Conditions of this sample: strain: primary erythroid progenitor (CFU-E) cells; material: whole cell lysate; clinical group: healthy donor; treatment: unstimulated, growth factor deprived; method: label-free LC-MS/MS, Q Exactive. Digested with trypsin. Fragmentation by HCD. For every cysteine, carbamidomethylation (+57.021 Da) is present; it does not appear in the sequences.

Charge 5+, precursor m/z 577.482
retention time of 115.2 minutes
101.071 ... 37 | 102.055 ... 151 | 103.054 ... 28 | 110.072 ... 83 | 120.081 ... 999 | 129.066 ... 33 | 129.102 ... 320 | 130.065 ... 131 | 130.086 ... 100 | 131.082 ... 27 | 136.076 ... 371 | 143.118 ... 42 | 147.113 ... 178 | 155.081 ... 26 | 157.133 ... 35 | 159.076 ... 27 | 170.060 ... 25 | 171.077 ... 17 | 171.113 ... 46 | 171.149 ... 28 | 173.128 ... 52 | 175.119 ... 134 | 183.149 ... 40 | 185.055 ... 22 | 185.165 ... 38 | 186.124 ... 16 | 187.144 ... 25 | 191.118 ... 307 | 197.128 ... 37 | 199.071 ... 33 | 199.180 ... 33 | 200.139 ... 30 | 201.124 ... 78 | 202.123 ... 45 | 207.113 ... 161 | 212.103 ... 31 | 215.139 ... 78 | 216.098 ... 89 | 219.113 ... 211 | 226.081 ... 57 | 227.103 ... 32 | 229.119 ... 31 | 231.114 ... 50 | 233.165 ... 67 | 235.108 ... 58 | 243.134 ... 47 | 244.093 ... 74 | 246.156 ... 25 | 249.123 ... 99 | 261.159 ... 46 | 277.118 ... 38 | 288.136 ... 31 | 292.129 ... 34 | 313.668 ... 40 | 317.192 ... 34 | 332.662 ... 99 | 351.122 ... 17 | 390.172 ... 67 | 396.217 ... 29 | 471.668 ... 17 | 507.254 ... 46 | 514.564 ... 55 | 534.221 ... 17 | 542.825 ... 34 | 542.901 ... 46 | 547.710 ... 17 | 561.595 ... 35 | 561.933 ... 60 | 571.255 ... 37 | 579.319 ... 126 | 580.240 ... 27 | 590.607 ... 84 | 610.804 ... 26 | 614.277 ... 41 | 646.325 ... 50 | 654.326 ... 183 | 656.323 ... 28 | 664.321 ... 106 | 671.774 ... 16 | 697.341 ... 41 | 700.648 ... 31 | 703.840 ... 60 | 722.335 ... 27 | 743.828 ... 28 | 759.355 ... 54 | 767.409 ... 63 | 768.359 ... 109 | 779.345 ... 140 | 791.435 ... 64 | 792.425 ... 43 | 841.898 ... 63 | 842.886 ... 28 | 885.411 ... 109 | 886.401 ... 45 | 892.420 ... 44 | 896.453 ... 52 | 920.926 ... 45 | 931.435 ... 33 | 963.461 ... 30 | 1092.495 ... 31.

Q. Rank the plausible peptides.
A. SKGYAFIEFASFEDAKEALN(deam)SCNKR 0.98

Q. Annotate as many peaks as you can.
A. 175.119 y1 | 664.321 y5 | 332.662 y5 2+ | 779.345 y6 | 390.172 y6 2+ | 892.420 y7 | 963.461 y8 | 1092.495 y9 | 610.804 y10 2+ | 646.325 y11 2+ | 703.840 y12 2+ | 768.359 y13 2+ | 841.898 y14 2+ | 561.595 y14 3+ | 885.411 y15 2+ | 590.607 y15 3+ | 920.926 y16 2+ | 614.277 y16 3+ | 507.254 b5 | 654.326 b6 | 767.409 b7 | 896.453 b8 | 759.355 y13-H2O 2+ | 131.082 int. AS-CO | 159.076 int. AS | 186.124 int. KG | 191.118 int. AF-CO | 200.139 int. AK | 201.124 int. LN(deam)-CO | 207.113 int. YA-CO | 215.139 int. IE-CO | 219.113 int. AF | 229.119 int. LN(deam) | 233.165 int. FI-CO | 235.108 int. YA | 243.134 int. IE | 249.123 int. EF-CO | 261.159 int. FI | 277.118 int. EF | 292.129 int. GYA | 102.055 imm E | 120.081 imm F | 136.076 imm Y | 561.933 y14 3+ iso1